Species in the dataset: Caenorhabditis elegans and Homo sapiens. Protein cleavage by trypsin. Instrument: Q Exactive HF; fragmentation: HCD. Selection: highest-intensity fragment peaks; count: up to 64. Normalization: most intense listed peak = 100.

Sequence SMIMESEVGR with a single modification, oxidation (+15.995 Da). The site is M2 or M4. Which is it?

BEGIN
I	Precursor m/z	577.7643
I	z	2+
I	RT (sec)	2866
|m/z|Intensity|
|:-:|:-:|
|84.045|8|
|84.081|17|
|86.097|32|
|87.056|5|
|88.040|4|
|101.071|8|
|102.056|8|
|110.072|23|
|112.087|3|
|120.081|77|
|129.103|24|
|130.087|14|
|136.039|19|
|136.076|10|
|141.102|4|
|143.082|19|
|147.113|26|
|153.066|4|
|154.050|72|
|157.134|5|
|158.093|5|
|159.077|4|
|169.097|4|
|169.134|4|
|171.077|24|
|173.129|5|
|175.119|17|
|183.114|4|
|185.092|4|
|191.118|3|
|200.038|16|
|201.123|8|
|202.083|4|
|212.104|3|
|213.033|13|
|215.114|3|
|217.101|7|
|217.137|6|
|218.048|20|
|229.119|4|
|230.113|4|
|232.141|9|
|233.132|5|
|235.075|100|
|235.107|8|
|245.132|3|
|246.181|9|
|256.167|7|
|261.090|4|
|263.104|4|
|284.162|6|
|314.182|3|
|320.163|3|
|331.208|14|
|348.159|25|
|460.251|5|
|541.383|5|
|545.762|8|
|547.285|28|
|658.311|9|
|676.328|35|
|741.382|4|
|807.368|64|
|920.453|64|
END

M2 bears the modification, and the peptide is SM(ox)IMESEVGR. M2, not M4, is consistent with b2 at 235.075, y7 at 807.368 and y8 at 920.453.

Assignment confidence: 0.99
Annotation: 84.05 = imm E-H2O | 86.10 = imm L/I | 102.06 = imm E | 112.09 = imm R-NH3 | 158.09 = y1-NH3 | 171.08 = b2-CH4SO | 175.12 = y1 | 201.12 = EV-CO internal | 215.11 = y2-NH3 | 217.14 = IM-CO internal | 229.12 = EV internal | 232.14 = y2 | 235.08 = b2 | 245.13 = IM internal | 261.09 = ME internal | 284.16 = b3-CH4SO | 314.18 = y3-NH3 | 320.16 = a3 | 331.21 = y3 | 348.16 = b3 | 460.25 = y4 | 545.76 = p-CH4SO^2 | 547.29 = y5 | 658.31 = y6-H2O | 676.33 = y6 | 807.37 = y7 | 920.45 = y8